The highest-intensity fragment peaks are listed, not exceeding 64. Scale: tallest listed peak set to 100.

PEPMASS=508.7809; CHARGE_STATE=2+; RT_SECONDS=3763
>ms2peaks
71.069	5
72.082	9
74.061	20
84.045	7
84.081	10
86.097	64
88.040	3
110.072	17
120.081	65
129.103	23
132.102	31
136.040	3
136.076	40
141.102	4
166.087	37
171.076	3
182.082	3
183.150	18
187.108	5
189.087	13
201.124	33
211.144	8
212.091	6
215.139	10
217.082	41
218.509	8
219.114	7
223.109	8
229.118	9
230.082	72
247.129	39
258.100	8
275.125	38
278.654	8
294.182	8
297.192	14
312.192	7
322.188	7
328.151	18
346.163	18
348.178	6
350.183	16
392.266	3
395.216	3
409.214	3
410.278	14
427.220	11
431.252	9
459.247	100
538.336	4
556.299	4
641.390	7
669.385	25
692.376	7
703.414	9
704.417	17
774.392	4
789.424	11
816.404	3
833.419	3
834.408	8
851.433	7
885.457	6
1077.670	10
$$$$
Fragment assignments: 132.102 -> y1 +L | 247.129 -> y2 +D | 348.178 -> y3 +T | 275.125 -> b2 +HH | 346.163 -> b3 +A | 459.247 -> b4 +L | 556.299 -> b5 +P | 278.654 -> b5²⁺ | 669.385 -> b6 +I | 885.457 -> b8 +TD | 229.118 -> y2-H2O | 328.151 -> b3-H2O | 431.252 -> a4 | 641.390 -> a6 | 294.182 -> int(PIT-H2O) | 312.192 -> int(PIT) | 322.188 -> int(HAL) | 427.220 -> int(PITD) | 74.061 -> imm(T) | 86.097 -> imm(L/I) | 88.040 -> imm(D) | 110.072 -> imm(H)
Suggested sequence: HHALPITDL
Est. probability: 0.99
PTMs: none; Chemical formula: C46H73N13O13; Error: +2.1 ppm; Intensity explained: 44%; Bonds covered: 7 of 8; From protein: WD repeat-containing protein 18 (WDR18, Q9BV38); Residues: 170-178

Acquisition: The sample comes from Homo sapiens. The workflow contained no protease digestion step. Measured on orbitrap.